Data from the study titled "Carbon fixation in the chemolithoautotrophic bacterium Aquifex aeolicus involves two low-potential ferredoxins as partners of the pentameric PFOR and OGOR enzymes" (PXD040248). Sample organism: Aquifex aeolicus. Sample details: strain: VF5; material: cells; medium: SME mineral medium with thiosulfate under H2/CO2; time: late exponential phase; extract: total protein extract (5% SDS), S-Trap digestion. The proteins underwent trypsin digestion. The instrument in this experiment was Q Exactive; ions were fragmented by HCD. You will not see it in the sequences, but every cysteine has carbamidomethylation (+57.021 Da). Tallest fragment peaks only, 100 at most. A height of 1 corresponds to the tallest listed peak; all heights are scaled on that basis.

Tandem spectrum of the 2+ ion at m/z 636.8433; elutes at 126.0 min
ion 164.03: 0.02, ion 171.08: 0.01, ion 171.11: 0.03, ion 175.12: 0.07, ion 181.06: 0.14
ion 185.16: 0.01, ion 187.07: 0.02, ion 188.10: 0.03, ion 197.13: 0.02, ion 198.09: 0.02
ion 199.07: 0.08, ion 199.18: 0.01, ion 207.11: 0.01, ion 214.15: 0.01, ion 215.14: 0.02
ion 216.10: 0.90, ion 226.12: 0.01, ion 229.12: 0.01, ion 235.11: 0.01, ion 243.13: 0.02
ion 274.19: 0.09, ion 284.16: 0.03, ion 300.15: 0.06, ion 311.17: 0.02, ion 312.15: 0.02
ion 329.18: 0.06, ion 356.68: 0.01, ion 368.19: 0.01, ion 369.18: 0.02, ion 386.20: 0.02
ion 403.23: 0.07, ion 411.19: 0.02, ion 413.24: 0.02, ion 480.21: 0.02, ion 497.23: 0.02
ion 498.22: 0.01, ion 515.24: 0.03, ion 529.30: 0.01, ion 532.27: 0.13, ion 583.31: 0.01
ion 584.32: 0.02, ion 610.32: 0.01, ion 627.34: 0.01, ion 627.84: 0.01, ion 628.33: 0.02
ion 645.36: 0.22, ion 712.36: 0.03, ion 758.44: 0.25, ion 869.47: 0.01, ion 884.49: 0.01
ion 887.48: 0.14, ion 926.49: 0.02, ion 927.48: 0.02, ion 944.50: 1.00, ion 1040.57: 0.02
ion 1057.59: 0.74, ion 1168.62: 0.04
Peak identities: [(171.11, "int. IG"), (175.12, "y(1)"), (187.07, "int. GE"), (188.10, "a(2)"), (198.09, "b(2)-H2O"), (199.07, "b(2)-NH3"), (215.14, "int. EL-CO"), (216.10, "b(2)"), (229.12, "int. EV"), (243.13, "int. EL"), (274.19, "y(2)"), (300.15, "int. IGE"), (311.17, "b(3)-H2O"), (312.15, "b(3)-NH3"), (329.18, "b(3)"), (368.19, "b(4)-H2O"), (369.18, "b(4)-NH3"), (386.20, "b(4)"), (403.23, "y(3)"), (413.24, "int. IGEL"), (497.23, "b(5)-H2O"), (498.22, "b(5)-NH3"), (515.24, "b(5)"), (529.30, "y(9)^2"), (532.27, "y(4)"), (584.32, "y(10)-H2O^2"), (610.32, "b(6)-H2O"), (627.84, "prec-H2O^2"), (628.33, "b(6)"), (645.36, "y(5)"), (758.44, "y(6)"), (869.47, "y(7)-H2O"), (887.48, "y(7)"), (926.49, "y(8)-H2O"), (927.48, "y(8)-NH3"), (944.50, "y(8)"), (1057.59, "y(9)"), (1168.62, "y(10)-NH3")]
Best match: SQIGELLEEVR, 0.99
Monoisotopic mass: 1271.6721 Da
Mass error: -0.1 ppm
Matched intensity: 91%
Backbone bonds with an ion: 9 of 10
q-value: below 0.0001
Organism: Aquifex aeolicus
Order taken from the database: S1-Q2